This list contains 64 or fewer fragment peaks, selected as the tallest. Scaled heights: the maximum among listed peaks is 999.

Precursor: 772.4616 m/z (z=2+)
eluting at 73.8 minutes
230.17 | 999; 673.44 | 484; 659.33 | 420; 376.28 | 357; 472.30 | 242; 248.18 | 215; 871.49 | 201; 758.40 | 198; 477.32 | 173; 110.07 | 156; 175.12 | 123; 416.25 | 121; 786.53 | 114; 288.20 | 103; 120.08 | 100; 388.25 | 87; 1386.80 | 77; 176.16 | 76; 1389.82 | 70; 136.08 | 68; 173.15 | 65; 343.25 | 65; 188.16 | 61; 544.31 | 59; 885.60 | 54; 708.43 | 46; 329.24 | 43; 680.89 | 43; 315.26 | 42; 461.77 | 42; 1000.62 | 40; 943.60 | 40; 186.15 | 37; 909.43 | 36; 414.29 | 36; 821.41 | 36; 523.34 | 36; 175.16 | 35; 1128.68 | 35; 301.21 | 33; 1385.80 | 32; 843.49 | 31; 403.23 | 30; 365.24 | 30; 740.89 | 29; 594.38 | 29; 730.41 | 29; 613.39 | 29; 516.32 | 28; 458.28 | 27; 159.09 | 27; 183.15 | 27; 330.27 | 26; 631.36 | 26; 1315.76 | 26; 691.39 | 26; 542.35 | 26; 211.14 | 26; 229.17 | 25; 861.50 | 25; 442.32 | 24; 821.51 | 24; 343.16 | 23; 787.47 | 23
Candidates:
- [TMT6plex]-WQDVLPVTK[TMT6plex] (confidence 99%)
Chemical formula: C67[13C]8H120N14[15N]2O18 | Precursor mass error: -5.8 ppm | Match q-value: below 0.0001 | Source protein: Tetratricopeptide repeat protein 38 (TTC38, A0A9L0TIW2) | Position in protein: 313-321
Annotated peaks: {"159.09": "W immonium", "183.15": "int. LP-CO", "211.14": "int. LP", "230.17": "intact tag", "343.16": "int. QDV", "376.28": "y1+", "388.25": "a1+", "416.25": "b1+", "477.32": "y2+", "516.32": "a2+", "544.31": "b2+", "659.33": "b3+", "673.44": "y4+", "730.41": "a4+", "758.40": "b4+", "786.53": "y5+", "843.49": "a5+", "871.49": "b5+", "885.60": "y6+", "1000.62": "y7+", "1128.68": "y8+"}

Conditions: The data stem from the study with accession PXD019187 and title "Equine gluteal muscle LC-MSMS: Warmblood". The sample was sourced from Equus caballus. Sample conditions: strain: Warmblood; material: gluteus medius muscle; mixed groups: myofibrillar myopathy and control horses in one TMT10 set; extract: RIPA buffer protein extract, tryptic peptides. Digestion of the proteins employed trypsin. The mass spectrometer was Q Exactive HF.